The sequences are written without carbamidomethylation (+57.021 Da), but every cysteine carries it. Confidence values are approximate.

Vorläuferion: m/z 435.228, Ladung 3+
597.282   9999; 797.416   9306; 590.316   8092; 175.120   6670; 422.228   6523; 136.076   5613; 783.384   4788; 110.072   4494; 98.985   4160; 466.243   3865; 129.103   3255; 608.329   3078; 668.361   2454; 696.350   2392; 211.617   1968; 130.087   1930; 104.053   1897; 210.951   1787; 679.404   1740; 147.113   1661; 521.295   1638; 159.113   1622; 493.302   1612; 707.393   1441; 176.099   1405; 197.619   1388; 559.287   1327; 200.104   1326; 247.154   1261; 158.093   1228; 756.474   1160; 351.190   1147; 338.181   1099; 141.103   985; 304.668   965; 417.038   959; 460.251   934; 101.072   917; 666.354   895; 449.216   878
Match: RHGAVSVMQYR (confident, 99%)
PTMs: none
Elemental formula: C55H90N20O15S
Calculated monoisotopic mass: 1302.6615 Da
Bond coverage: 8 of 10
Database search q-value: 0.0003
Neutral mass: 1302.662 Da
Annotation:
ion	m/z
imm. Q	101.072
imm. M	104.053
imm. H	110.072
imm. Y	136.076
y1-NH3	158.093
y1	175.120
b3^2	176.099
b4^2	211.617
b6^2	304.668
y2	338.181
b3	351.190
b4	422.228
y3-NH3	449.216
y3	466.243
a5	493.302
b5	521.295
b6-H2O	590.316
y4	597.282
b6	608.329
a7	679.404
y5	696.350
b7	707.393
y6	783.384

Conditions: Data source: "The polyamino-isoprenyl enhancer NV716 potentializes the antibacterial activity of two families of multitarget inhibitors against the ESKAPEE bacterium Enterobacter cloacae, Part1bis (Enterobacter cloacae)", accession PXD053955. Source organism: Enterobacter cloacae. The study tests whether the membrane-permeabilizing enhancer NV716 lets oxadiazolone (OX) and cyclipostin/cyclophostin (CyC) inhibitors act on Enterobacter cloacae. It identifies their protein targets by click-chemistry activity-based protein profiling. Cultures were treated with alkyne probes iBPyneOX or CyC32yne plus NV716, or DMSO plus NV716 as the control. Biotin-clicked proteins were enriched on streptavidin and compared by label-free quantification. Experimental condition: strain: ATCC 23355; material: cell lysate; extract: streptavidin enrichment of click-labelled proteins. The digest was prepared with trypsin. Mass spectrometer used: Q Exactive Plus. Charge deconvolution was applied to those fragments whose charge was readable.